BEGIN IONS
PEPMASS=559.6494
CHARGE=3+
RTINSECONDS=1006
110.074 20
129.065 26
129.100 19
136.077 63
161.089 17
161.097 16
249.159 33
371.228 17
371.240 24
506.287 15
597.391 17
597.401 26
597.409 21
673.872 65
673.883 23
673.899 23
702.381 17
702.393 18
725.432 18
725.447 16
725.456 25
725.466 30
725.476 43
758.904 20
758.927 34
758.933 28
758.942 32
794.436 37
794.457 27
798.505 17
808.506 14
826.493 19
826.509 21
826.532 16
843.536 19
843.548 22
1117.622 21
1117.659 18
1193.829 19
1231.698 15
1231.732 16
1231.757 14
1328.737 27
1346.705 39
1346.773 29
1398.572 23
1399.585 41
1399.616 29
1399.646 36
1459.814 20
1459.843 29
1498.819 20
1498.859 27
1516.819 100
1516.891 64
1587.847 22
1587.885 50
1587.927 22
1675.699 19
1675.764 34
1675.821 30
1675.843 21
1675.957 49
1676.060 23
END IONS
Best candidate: LTRLLQTKNYDIGAA (prob. 99%)
Modifications: none
Calculated mass: 1675.9257 Da
Precursor mass error: +0.4 ppm
Explained intensity: 32%
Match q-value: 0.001
From protein: Sequestosome-1 (SQSTM1, Q13501)
Measured neutral mass: 1675.926 Da
Stretches of unproven order: L1-R3, K8-Y10
Assignments:
mz,ion
136.077,imm. Y
161.089,y2
371.240,b3
597.409,b5
673.872,b11²⁺
725.466,b6
758.927,b13²⁺
794.436,b14²⁺
808.506,b7-H2O
826.509,b7
1231.732,b10
1328.737,b11-H2O
1459.814,b12
1498.819,b13-H2O
1516.819,b13
1587.885,b14

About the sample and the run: Sampled organism(s): Homo sapiens. The sample: run type: fraction series; strain: IHW09052; material: HLA-homozygous B lymphoblastoid cells; medium: RPMI with 15% fetal bovine serum and sodium pyruvate; extract: HLA-DQ-bound peptides (SPVL3 antibody affinity eluate); fraction: RP-HPLC fraction 21. The workflow contained no protease digestion step. The instrument was TripleTOF 5600.